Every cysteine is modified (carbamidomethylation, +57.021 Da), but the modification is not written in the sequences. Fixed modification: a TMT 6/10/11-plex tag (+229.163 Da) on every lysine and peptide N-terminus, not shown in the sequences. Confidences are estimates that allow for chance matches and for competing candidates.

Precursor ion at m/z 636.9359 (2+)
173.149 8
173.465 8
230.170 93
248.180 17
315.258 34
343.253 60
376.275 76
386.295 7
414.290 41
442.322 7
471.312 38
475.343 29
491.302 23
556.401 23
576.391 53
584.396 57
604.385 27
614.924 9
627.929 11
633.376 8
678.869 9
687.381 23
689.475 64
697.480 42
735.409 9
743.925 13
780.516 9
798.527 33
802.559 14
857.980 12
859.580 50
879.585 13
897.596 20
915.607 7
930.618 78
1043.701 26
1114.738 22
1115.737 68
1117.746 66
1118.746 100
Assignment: LAGILTVK
Confidence in the match: high
Precursor mass error: -0.8 ppm; Intensity explained: 65%; Cleavages seen: 7 of 7; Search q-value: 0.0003; Stretches of unproven order: none
Assignments: 230.17 is cleaved tag, 315.26 is a1, 343.25 is b1, 376.28 is y1, 386.30 is a2, 414.29 is b2, 471.31 is b3, 475.34 is y2, 556.40 is a4, 576.39 is y3, 584.40 is b4, 627.93 is parent-H2O²⁺, 689.48 is y4, 697.48 is b5, 780.52 is b6-H2O, 798.53 is b6, 802.56 is y5, 859.58 is y6, 879.59 is b7-H2O, 897.60 is b7, 930.62 is y7

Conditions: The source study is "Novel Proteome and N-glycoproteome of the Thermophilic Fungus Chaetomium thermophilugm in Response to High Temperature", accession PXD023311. Sample from Thermochaetoides thermophila. Conditions of this sample: strain: CGMCC 3.17990; material: mycelium; medium: CCM medium; time: 3 days growth; temperature: 30, 50 and 55 °C mixed in one TMT set; fraction: 17. Protease: trypsin. MS instrument: Q Exactive Plus | fragmentation: HCD.